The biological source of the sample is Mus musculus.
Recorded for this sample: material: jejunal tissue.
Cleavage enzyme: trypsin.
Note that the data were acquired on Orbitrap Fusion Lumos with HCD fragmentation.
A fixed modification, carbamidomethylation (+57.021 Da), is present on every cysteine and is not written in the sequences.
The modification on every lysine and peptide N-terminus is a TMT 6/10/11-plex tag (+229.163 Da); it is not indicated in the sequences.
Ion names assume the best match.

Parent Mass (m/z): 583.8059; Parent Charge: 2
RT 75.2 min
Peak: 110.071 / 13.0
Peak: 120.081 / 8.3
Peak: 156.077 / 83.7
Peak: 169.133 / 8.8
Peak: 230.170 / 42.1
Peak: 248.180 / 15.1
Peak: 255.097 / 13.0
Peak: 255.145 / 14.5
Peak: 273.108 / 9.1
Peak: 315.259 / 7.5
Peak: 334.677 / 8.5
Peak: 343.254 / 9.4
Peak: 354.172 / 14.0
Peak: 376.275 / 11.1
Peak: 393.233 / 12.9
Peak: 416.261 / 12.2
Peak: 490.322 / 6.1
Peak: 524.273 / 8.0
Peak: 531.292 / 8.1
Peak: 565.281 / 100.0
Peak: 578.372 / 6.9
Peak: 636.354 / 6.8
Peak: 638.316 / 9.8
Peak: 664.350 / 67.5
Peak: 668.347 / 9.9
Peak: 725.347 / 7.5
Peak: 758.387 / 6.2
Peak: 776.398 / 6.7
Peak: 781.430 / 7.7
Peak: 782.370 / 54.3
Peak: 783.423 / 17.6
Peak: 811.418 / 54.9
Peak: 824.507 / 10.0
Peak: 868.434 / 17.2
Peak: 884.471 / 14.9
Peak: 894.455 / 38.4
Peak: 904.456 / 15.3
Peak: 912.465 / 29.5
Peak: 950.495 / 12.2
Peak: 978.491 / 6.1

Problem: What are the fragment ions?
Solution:
110.071: immonium H
120.081: immonium F
156.077: y1
230.170: cleaved tag
255.145: y2
393.233: b1
565.281: b3
636.354: a4
664.350: b4
783.423: a5
811.418: b5
884.471: a6
894.455: b6-H2O
912.465: b6

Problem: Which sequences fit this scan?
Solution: YGDVFTVH, 0.99

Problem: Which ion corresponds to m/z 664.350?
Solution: m/z 664.350 is labelled b4, which refers to the first 4 residues (YGDV), charge 1+.

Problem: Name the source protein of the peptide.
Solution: Cytochrome P450 2B10 (Cyp2b10, P12791), residues 62 to 69; it is shared, with other genes numbering 1.